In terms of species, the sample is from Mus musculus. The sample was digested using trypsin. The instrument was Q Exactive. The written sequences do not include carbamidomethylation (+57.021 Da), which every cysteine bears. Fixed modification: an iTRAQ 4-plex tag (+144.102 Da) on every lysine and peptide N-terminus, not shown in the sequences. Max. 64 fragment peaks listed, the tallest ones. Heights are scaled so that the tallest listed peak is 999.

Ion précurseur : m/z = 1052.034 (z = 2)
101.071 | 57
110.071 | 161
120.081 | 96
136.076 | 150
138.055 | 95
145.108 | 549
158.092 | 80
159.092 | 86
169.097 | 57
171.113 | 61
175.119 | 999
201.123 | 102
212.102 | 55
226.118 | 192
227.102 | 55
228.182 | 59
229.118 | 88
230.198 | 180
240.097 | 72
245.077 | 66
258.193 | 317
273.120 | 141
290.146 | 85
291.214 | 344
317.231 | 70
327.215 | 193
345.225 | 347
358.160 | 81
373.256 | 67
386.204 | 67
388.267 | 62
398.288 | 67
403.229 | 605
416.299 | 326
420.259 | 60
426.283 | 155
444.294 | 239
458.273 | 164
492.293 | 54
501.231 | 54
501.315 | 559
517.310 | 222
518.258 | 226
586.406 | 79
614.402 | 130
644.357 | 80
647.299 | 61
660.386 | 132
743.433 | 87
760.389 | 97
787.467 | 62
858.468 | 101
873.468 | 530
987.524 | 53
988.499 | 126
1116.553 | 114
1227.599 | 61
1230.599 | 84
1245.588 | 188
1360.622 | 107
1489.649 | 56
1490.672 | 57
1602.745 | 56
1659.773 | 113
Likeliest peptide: LSVGLEDEQDLLEDLDR (0.99)
Modified residues: only the fixed ones
Molecular formula: C86[13C]3H147N22[15N]O35
Bonds covered: 16 of 16
Protein's organism: Mus musculus
Peak identities:
- 175.119: y1
- 403.229: y3
- 501.315: b4
- 145.108: intact tag
- 873.468: y7
- 345.225: b2
- 416.299: a3
- 258.193: b1
- 444.294: b3
- 518.258: y4
- 327.215: b2-H2O
- 1245.588: y10
- 230.198: a1
- 426.283: b3-H2O
- 273.120: y2-NH3
- 614.402: b5
- 988.499: y8
- 1116.553: y9
- 1659.773: y14
- 1360.622: y11
- 201.123: int DL-CO
- 858.468: b7
- 760.389: y6
- 229.118: int DL
- 290.146: y2
- 1230.599: b10
- 358.160: int LED
- 158.092: y1-NH3
- 586.406: a5
- 317.231: a2
- 386.204: y3-NH3
- 245.077: int ED
- 647.299: y5
- 171.113: int GL
- 101.071: imm Q
- 1602.745: y13
- 501.231: y4-NH3